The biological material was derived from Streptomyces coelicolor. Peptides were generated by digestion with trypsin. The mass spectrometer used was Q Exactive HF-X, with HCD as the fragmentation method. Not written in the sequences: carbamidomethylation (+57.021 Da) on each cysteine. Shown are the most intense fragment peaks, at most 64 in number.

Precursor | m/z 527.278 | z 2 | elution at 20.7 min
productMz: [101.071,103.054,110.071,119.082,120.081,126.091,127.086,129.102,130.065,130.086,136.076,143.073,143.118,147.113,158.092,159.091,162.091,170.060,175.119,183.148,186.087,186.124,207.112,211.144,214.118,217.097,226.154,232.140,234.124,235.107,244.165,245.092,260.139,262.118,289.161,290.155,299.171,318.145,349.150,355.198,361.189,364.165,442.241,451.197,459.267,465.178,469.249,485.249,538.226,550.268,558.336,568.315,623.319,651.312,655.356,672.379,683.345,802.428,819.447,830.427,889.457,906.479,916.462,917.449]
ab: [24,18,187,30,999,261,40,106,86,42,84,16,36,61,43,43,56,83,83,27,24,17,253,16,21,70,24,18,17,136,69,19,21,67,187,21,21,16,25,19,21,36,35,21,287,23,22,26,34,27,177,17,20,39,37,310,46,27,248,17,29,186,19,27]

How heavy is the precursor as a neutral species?
Neutral mass: 1052.541 Da; formula: (m/z − 1.00728) × 2.

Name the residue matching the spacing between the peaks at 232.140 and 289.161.
The gap amounts to 57.021; the matching residue is glycine (G) at residue mass 57.021.

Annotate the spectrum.
y1 +R at 175.119 | y2 +G at 232.140 | y3 +G at 289.161 | y4 +K(+42.01) at 459.267 | y5 +V at 558.336 | y6 +N at 672.379 | y7 +F at 819.447 | y8 +S at 906.479 | b2 +FS at 235.107 | y1-NH3 at 158.092 | y4-NH3 at 442.241 | y6-NH3 at 655.356 | y8-NH3 at 889.457 | b2-H2O at 217.097 | b3-H2O at 364.165 | a2 at 207.112 | int. NV-CO at 186.124 | int. NV at 214.118 | int. FN-CO at 234.124 | int. FN at 262.118 | int. SFN at 349.150 | int. FNV at 361.189 | imm(F) at 120.081 | imm(K(ac)-NH3) at 126.091 | imm(K(ac)) at 143.118

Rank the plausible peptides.
FSFNVK(+42.01)GGR, probability 0.99